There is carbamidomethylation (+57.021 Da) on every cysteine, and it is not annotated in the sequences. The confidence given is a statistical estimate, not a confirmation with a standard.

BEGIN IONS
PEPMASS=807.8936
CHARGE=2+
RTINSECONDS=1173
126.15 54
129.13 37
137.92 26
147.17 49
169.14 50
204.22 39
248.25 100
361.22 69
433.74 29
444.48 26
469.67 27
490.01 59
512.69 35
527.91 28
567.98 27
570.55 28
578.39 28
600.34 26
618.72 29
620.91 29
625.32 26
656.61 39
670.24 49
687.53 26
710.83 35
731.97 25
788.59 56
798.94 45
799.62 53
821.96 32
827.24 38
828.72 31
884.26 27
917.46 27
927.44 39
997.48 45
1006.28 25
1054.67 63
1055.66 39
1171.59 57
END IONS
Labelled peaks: y1-H2O at 129.13, y1 at 147.17, y2 at 248.25, b6-H2O at 600.34, y13++ at 656.61, y6 at 670.24, precursor-H2O++ at 798.94, a10 at 917.46, b10-H2O at 927.44, y10 at 997.48
Peptide call: M[Oxidation]VGNVTGAQAYASTTK (0.90)
Molecular formula: C67H111N19O25S; Theoretical neutral mass: 1613.7719 Da; Precursor error: +0.4 ppm; Cleavages seen: 5 of 15; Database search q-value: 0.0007; Protein match: Putative dispanin subfamily A member 2d (C9JQL5); Protein positions: 89-104; Species: Homo sapiens; Observed mass: 1613.773 Da

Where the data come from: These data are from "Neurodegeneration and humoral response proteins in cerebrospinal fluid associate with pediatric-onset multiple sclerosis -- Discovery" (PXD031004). The sample was taken from Homo sapiens. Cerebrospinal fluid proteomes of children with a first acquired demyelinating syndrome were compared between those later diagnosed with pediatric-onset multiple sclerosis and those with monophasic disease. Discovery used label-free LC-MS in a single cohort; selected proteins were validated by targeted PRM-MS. Sample conditions: material: cerebrospinal fluid; time: first demyelinating attack. The sample was digested using trypsin. Acquired on Orbitrap Fusion. The fragment scans are low resolution (about ±0.5 m/z).